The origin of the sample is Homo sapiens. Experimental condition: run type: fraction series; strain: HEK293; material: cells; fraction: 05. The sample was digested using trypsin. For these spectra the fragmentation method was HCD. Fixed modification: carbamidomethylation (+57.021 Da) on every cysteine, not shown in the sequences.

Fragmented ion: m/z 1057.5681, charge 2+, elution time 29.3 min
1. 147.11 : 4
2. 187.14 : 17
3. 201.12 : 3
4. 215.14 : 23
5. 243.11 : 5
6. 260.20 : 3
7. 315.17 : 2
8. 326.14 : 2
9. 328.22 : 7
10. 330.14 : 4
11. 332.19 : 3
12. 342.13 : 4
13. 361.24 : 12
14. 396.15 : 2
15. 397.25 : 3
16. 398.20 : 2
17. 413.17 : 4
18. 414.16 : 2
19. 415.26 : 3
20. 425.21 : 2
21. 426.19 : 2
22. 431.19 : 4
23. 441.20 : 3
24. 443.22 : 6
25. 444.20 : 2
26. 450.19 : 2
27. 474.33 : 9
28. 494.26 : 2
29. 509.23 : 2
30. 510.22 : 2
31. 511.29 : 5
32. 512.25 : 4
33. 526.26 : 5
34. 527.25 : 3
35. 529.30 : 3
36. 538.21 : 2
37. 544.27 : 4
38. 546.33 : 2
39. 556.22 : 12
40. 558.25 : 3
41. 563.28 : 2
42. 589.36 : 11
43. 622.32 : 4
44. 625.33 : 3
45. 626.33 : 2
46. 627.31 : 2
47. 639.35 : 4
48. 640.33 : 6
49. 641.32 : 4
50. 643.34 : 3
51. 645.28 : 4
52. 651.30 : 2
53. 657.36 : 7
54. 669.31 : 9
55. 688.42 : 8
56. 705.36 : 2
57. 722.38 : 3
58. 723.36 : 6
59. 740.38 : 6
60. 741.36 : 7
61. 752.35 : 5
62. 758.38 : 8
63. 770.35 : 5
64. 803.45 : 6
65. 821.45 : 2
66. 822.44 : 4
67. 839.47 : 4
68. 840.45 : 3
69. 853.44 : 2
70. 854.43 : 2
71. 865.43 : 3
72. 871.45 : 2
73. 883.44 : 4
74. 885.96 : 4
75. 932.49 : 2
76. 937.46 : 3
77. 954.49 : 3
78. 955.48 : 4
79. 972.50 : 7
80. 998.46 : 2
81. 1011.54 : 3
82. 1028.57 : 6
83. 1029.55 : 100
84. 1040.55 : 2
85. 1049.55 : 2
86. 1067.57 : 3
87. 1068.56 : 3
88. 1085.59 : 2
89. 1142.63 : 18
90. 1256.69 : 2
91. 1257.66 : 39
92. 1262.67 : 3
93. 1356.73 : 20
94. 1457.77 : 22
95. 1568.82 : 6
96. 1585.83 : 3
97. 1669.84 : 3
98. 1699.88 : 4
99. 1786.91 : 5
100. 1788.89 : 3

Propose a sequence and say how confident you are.
TILSNQTVDIPEN(+0.98)VDITLK [0.99]

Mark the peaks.
  147.11 y1
  187.14 a2
  201.12 LS internal
  215.14 b2
  243.11 NQ internal
  260.20 y2
  315.17 LSN internal
  328.22 b3
  342.13 PEN(+0.98) internal
  361.24 y3
  397.25 b4-H2O
  415.26 b4
  431.19 SNQT internal
  441.20 PEN(+0.98)V internal
  443.22 LSNQ internal
  474.33 y4
  511.29 b5-H2O
  529.30 b5
  556.22 PEN(+0.98)VD internal
  589.36 y5
  639.35 b6-H2O
  640.33 b6-NH3
  657.36 b6
  669.31 PEN(+0.98)VDI internal
  688.42 y6
  803.45 y7
  839.47 b8-H2O
  840.45 b8-NH3
  932.49 y8
  954.49 b9-H2O
  955.48 b9-NH3
  972.50 b9
  1011.54 y9-H2O
  1029.55 y9
  1067.57 b10-H2O
  1068.56 b10-NH3
  1085.59 b10
  1142.63 y10
  1257.66 y11
  1356.73 y12
  1457.77 y13
  1568.82 y14-NH3
  1585.83 y14
  1699.88 y15
  1786.91 y16

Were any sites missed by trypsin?
It has none.

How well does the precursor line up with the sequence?
The deviation from the calculated m/z of 1057.5650 is +2.9 ppm.

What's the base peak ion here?
The ion observed at m/z 1029.55 is y9. It represents the last 9 residues (PENVDITLK), charge 1+.